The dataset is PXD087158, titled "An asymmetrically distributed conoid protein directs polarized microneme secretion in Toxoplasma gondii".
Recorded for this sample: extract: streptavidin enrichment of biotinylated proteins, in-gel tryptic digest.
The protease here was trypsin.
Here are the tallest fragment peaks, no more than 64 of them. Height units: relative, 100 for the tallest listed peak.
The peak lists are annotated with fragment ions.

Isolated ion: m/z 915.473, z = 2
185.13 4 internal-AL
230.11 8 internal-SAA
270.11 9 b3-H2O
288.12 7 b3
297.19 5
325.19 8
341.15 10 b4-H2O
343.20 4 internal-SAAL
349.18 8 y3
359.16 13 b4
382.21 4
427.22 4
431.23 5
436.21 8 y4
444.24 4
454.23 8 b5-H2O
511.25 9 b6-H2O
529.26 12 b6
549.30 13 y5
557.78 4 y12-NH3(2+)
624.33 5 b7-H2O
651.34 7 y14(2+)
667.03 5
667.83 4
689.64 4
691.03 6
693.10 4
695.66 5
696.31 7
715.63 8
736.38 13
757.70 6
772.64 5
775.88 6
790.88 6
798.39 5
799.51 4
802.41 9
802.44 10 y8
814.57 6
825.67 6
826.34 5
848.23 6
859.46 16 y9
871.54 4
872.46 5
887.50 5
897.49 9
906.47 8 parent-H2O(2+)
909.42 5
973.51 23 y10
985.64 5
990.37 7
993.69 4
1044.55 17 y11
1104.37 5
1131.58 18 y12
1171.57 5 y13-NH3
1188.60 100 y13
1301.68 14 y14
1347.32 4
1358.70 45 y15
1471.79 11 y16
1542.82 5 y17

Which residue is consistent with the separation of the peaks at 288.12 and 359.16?
The gap amounts to 71.04; the matching residue is alanine (A) at residue mass 71.04.

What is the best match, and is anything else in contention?
ESAALGIGSANGPGVLSSSR (confidence 0.99)

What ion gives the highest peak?
It is y13 at m/z 1188.60: the last 13 residues (GSANGPGVLSSSR), charge 1+.